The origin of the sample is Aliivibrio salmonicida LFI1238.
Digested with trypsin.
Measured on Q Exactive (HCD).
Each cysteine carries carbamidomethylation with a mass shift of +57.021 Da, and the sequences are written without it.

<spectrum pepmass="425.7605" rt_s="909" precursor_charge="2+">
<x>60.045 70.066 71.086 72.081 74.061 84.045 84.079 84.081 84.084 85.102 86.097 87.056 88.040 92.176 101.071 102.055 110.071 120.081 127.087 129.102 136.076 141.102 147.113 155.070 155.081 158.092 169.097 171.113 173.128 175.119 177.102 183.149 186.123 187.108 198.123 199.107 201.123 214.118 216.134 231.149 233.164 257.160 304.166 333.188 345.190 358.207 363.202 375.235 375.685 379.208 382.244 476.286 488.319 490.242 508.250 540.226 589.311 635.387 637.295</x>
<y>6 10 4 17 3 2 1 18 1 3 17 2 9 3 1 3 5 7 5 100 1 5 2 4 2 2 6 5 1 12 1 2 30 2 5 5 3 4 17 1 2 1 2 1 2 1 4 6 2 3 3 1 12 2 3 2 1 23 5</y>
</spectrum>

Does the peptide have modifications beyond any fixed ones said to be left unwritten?
No, none.

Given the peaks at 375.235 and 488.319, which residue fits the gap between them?
The difference is 113.084, which corresponds to leucine or isoleucine (L/I), residue mass 113.084.

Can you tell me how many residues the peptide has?
It has 7 residues.

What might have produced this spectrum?
SKFITVR - confident

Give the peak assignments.
175.119 y1+ | 375.235 y3+ | 488.319 y4+ | 635.387 y5+ | 382.244 y6++ | 216.134 b2+ | 363.202 b3+ | 476.286 b4+ | 158.092 y1-NH3+ | 257.160 y2-NH3+ | 358.207 y3-NH3+ | 198.123 b2-H2O+ | 199.107 b2-NH3+ | 345.190 b3-H2O+ | 60.045 a1+ | 72.081 Imm-V | 74.061 Imm-T | 84.081 Imm-K-NH3 | 86.097 Imm-L/I | 120.081 Imm-F

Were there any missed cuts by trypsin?
It contains 1, located after K2.

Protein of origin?
Adenosylmethionine-8-amino-7-oxononanoate aminotransferase (bioA, B6ESC8), residues 136 to 142.